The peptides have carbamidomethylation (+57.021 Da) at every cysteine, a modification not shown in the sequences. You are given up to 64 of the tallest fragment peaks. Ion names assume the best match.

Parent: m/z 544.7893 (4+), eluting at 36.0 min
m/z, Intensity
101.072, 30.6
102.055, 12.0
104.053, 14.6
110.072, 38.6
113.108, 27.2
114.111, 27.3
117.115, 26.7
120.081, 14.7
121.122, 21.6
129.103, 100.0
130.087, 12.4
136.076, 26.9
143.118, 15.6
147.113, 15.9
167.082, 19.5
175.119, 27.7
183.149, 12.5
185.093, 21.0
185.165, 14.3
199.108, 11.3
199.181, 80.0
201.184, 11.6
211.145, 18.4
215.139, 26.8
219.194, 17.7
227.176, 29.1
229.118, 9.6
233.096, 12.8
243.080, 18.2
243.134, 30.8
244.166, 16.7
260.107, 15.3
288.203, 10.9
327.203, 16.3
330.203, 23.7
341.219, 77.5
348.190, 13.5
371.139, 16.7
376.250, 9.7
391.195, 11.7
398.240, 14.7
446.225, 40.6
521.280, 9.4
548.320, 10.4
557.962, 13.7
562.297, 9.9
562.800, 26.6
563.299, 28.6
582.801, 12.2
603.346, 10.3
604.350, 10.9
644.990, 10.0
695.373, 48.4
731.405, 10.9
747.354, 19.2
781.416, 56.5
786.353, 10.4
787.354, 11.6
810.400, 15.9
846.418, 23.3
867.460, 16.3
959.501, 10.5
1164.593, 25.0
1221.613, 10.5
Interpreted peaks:
147.113,y1
244.166,y2
341.219,y3
695.373,y6
348.190,y6++
810.400,y7
1164.593,y10
582.801,y10++
781.416,y14++
521.280,y14+++
227.176,b2
129.103,y1-H2O
130.087,y1-NH3
1221.613,b11-NH3
199.181,a2
327.203,internal PTK
398.240,internal PTKA
101.072,imm. Q
102.055,imm. E
104.053,imm. M
Top hit: LLEMQPTKAPEKDPEQPPK
Probability correct: 90%
Mods: none; Precursor mass error: +1.6 ppm; Bond coverage: 8 of 18

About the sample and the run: Organism(s): Homo sapiens. Conditions of this sample: material: kidney tissue; method: LC-MS/MS, Q Exactive HF. For digestion, trypsin was used. Fragmentation: HCD.